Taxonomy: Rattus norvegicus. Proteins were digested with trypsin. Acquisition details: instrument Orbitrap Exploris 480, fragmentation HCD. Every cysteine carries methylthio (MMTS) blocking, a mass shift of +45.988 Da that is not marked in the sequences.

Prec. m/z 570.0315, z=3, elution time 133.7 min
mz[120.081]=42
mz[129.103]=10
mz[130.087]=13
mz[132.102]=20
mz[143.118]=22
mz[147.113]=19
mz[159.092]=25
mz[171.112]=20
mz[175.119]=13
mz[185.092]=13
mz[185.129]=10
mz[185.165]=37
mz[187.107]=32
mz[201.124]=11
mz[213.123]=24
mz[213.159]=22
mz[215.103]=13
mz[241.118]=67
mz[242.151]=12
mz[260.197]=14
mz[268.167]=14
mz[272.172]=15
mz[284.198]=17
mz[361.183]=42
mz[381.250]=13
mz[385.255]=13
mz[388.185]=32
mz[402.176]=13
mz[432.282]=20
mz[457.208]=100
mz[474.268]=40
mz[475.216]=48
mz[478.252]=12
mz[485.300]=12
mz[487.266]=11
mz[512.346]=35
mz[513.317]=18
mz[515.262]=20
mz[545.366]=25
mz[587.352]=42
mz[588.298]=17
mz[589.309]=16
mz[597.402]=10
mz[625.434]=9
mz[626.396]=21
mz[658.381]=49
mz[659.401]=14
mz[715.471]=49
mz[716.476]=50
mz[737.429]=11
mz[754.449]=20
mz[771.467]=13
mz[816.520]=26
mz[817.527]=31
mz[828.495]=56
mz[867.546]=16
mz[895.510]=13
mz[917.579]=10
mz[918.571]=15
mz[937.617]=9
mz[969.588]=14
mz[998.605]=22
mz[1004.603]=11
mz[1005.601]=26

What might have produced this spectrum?
- LVALSLLGIGLALLGER (firm, 99%)

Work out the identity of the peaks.
m/z 175.119: y1
m/z 185.165: a2
m/z 213.159: b2
m/z 242.151: GLA internal
m/z 284.198: b3
m/z 361.183: y3
m/z 474.268: y4
m/z 587.352: y5
m/z 597.402: b6
m/z 658.381: y6
m/z 754.449: y7-NH3
m/z 771.467: y7
m/z 828.495: y8
m/z 937.617: b10
m/z 998.605: y10

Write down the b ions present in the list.
b2, b3, b6 and b10.